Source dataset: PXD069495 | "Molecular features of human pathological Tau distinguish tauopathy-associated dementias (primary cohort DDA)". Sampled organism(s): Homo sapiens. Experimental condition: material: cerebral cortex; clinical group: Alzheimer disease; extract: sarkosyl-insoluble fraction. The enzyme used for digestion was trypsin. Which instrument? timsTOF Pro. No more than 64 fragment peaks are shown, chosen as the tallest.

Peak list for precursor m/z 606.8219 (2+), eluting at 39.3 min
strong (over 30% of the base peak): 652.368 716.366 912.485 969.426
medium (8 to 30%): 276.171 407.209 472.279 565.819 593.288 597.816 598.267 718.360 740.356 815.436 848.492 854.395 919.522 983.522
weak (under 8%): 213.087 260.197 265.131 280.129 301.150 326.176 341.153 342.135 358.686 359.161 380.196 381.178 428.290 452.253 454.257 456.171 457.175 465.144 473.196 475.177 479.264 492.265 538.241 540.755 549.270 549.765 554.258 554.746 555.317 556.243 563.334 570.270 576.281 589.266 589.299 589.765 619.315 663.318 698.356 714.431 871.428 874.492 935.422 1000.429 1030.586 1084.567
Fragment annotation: 260.197 -> y2 +LK | 472.279 -> y4 +PD | 619.315 -> y5 +M(ox) | 716.366 -> y6 +P | 358.686 -> y6^2 | 815.436 -> y7 +V | 912.485 -> y8 +P | 983.522 -> y9 +A | 492.265 -> y9^2 | 1084.567 -> y10 +T | 301.150 -> b3 +QTA | 555.317 -> y5-CH4SO | 652.368 -> y6-CH4SO | 698.356 -> y6-H2O | 848.492 -> y8-CH4SO | 919.522 -> y9-CH4SO | 213.087 -> b2-NH3 | 380.196 -> b4-H2O | 381.178 -> b4-NH3 | 479.264 -> b5-H2O | 935.422 -> b9-H2O | 597.816 -> p-H2O^2 | 457.175 -> internal PM(ox)PD
Plausible peptides:
* QTAPVPM(ox)PDLK (0.95)
Calculated mass: 1211.6220 Da
Mass error: +6.0 ppm
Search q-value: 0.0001
Species: Homo sapiens
Order not fixed by the main ion series: P8-D9, L10-K11